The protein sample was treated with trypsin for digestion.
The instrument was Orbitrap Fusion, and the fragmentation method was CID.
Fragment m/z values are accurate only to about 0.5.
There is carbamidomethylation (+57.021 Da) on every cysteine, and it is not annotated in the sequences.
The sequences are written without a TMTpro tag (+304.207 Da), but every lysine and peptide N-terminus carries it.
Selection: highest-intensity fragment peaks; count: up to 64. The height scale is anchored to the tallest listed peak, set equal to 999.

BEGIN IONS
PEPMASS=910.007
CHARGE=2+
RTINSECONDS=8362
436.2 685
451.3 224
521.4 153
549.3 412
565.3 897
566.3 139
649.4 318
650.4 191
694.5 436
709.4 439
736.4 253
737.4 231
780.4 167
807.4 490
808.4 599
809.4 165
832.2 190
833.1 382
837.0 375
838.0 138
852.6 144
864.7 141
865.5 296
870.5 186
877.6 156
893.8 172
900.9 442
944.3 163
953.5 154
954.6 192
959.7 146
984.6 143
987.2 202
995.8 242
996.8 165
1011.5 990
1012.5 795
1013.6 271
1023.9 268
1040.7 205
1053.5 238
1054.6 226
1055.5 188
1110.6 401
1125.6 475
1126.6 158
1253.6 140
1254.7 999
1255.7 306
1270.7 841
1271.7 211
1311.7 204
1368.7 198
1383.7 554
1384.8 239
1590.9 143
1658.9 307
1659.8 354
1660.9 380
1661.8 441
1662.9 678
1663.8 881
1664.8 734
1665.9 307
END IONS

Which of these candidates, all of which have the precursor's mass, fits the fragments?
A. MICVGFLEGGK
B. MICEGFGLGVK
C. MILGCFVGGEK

A, that is, MICVGFLEGGK.

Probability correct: 99%
Fragment annotation:
b1: 436.2
y1: 451.3
a2: 521.4
b2: 549.3
y3: 565.3
y3 isotope: 566.3
y4: 694.5
b3: 709.4
a4: 780.4
y5: 807.4
b4: 808.4
b4 isotope: 809.4
b5: 865.5
parent-H2O++: 900.9
y6: 954.6
y7: 1011.5
y8: 1110.6
b7: 1125.6
b7 isotope: 1126.6
y9-NH3: 1253.6
b8: 1254.7
b8 isotope: 1255.7
y9: 1270.7
y9 isotope: 1271.7
b9: 1311.7
b10: 1368.7
y10: 1383.7
y10 isotope: 1384.8